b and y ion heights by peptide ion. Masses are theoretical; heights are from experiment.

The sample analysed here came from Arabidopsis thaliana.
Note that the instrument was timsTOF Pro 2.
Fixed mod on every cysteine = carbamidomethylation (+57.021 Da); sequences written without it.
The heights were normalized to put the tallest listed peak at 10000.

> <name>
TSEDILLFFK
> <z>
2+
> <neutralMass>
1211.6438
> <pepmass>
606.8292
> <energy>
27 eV
# Product m/z;Int.;annotation
1111.603;6226;y9
1024.571;5347;y8
895.529;6040;y7
780.502;6855;y6
667.418;629;y5
554.334;4214;y4
441.250;5474;y3
318.130;10000;b3

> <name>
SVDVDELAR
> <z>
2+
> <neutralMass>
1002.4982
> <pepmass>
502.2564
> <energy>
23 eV
# Product m/z;Int.;annotation
916.473;5391;y8
817.405;10000;y7
702.378;4956;y6
603.310;4175;y5
488.283;3826;y4
401.203;1392;b4
302.135;5693;b3

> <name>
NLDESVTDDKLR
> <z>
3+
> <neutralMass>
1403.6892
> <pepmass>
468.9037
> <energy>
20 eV
# Product m/z;Int.;annotation
933.500;2179;y8
747.400;3501;y6
646.352;5605;y5
645.830;5605;y11^2+
589.288;10000;y10^2+
531.775;3892;y9^2+
472.204;2529;b4
467.254;3074;y8^2+
423.738;5293;y7^2+
416.298;3230;y3
374.203;6265;y6^2+

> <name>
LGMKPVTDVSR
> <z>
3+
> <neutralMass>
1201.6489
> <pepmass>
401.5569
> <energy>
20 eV
# Product m/z;Int.;annotation
773.415;7480;y7
626.369;4221;b6
577.294;7705;y5
545.290;3704;y10^2+
476.246;7925;y4
451.259;9775;y8^2+
430.248;3926;b4
361.219;6592;y3
289.151;10000;y5^2+

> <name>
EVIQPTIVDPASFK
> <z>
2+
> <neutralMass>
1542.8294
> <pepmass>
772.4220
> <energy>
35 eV
# Product m/z;Int.;annotation
1202.642;695;y11
1074.583;7988;y10
977.530;1805;y9
876.483;5693;y8
763.398;9165;y7
668.361;3057;b6
664.330;5000;y6
549.303;8682;y5
470.261;7290;b4
452.250;3333;y4
342.202;10000;b3
229.118;5557;b2

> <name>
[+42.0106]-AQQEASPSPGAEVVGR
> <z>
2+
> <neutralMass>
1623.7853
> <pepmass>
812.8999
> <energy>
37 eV
# Product m/z;Int.;annotation
1255.628;5737;y13
1126.585;4707;y12
1055.548;4485;y11
968.516;10000;y10
784.431;5513;y8
630.357;6104;y6
570.252;5220;b5
559.320;6177;y5
499.215;6396;b4
370.172;7207;b3
242.114;4558;b2

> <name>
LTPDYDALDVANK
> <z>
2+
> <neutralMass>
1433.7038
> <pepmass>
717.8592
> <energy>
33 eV
# Product m/z;Int.;annotation
1321.627;6821;y12
1220.579;8062;y11
1123.527;5425;y10
1008.500;10000;y9
845.436;2712;y8
730.409;6978;y7
659.372;3799;y6
546.288;4497;y5
332.193;5273;y3
261.156;5117;y2

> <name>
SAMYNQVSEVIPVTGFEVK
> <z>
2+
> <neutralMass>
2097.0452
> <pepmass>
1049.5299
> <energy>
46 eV
# Product m/z;Int.;annotation
1531.837;5220;y14
1403.778;2059;y13
1304.710;1471;y12
1217.678;809;y11
1010.425;8750;b9
989.567;5811;y9
881.382;4631;b8
876.483;5737;y8
794.350;10000;b7
695.282;8086;b6
680.361;7427;y6
579.314;5220;y5
567.223;3088;b5
522.292;8457;y4
453.180;10000;b4